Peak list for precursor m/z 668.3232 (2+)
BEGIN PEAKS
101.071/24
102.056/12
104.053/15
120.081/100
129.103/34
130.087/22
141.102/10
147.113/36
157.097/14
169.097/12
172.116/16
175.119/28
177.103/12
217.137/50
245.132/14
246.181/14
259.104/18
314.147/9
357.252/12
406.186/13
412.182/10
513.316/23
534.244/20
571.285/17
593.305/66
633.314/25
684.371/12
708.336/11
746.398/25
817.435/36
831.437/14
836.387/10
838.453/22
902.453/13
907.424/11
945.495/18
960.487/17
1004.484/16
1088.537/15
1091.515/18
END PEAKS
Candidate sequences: {"MISPAQDPYASR": "99%"}
Molecular formula: C57H90N16O19S; Theoretical neutral mass: 1334.6289 Da; Backbone bonds with an ion: 7 of 11; Observed mass: 1334.632 Da; Stretches of unproven order: M1-I2, P8-S11
Ions assigned:
BEGIN PEAKS
101.071/24 "imm(Q)"
102.056/12 "n/a"
104.053/15 "imm(M)"
120.081/100 "n/a"
129.103/34 "n/a"
130.087/22 "n/a"
141.102/10 "n/a"
147.113/36 "n/a"
157.097/14 "n/a"
169.097/12 "n/a"
172.116/16 "n/a"
175.119/28 "y1"
177.103/12 "n/a"
217.137/50 "a2"
245.132/14 "b2"
246.181/14 "n/a"
259.104/18 "n/a"
314.147/9 "n/a"
357.252/12 "n/a"
406.186/13 "n/a"
412.182/10 "internal PAQD"
513.316/23 "n/a"
534.244/20 "n/a"
571.285/17 "n/a"
593.305/66 "y5"
633.314/25 "n/a"
684.371/12 "n/a"
708.336/11 "y6"
746.398/25 "n/a"
817.435/36 "n/a"
831.437/14 "n/a"
836.387/10 "y7"
838.453/22 "n/a"
902.453/13 "n/a"
907.424/11 "y8"
945.495/18 "n/a"
960.487/17 "n/a"
1004.484/16 "y9"
1088.537/15 "n/a"
1091.515/18 "y10"
END PEAKS
Further peaks fit a co-eluting peptide: VAREDLFEQVK, charge 2, m/z 667.36; its peaks: y1 147.11, y2 246.18, b5 571.29, b6 684.37, b7 831.44, b8 960.49, b9 1088.54

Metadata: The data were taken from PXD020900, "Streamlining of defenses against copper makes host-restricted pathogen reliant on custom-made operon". Taxon: Bordetella bronchiseptica. French press lysis; ultracentrifugation into soluble and insoluble fractions; short SDS-PAGE stacking, one gel slice per sample, in-gel trypsin digestion; nanoLC C18 500 mm, 170 min gradient; Q Exactive HCD top-15 DDA. Experimental condition: material: cells; medium: Stainer-Scholte medium. The digest was prepared with trypsin. Mass spectrometer used: Q Exactive.